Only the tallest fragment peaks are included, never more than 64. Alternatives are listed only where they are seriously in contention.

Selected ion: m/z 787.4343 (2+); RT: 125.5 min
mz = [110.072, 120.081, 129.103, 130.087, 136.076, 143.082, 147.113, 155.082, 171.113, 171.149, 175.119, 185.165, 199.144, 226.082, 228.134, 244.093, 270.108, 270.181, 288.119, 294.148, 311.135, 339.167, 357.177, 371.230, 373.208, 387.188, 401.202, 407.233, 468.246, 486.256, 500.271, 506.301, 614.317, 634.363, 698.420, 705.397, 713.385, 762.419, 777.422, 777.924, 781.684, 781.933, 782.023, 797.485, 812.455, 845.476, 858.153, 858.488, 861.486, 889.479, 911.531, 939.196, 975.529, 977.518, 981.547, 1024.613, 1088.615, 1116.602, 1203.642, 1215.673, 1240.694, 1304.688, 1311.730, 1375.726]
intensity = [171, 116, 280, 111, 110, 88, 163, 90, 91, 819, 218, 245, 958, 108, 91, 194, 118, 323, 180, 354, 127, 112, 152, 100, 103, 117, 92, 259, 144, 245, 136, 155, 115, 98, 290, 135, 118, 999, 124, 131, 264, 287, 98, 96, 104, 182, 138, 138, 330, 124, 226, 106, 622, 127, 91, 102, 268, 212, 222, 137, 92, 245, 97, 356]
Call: VVATDINVGAQVIM(ox)K [very high]
Precursor error: -0.3 ppm
Bond coverage: 13 of 14
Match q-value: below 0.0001
Neutral mass: 1572.854 Da
Order taken from the database: none
Peak identities:
147.113 y1
294.148 y2
407.233 y3
506.301 y4
634.363 y5
705.397 y6
762.419 y7
861.486 y8
975.529 y9
1088.615 y10
1203.642 y11
1304.688 y12
1375.726 y13
199.144 b2
270.181 b3
371.230 b4
486.256 b5
713.385 b7
812.455 b8
129.103 y1-H2O
130.087 y1-NH3
698.420 y7-CH4SO
797.485 y8-CH4SO
911.531 y9-CH4SO
1024.613 y10-CH4SO
1240.694 y12-CH4SO
1311.730 y13-CH4SO
468.246 b5-H2O
171.149 a2
171.113 internal-VA
228.134 internal-IN
270.108 internal-ATD-H2O
288.119 internal-ATD
387.188 internal-VATD
401.202 internal-ATDI

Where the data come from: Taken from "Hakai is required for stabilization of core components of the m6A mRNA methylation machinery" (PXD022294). The sample originates from Drosophila melanogaster. Conditions of this sample: strain: S2R+; material: cells; genotype: control knockdown (lacZ dsRNA). Digestion: trypsin. Acquisition details: instrument Q Exactive Plus, fragmentation HCD.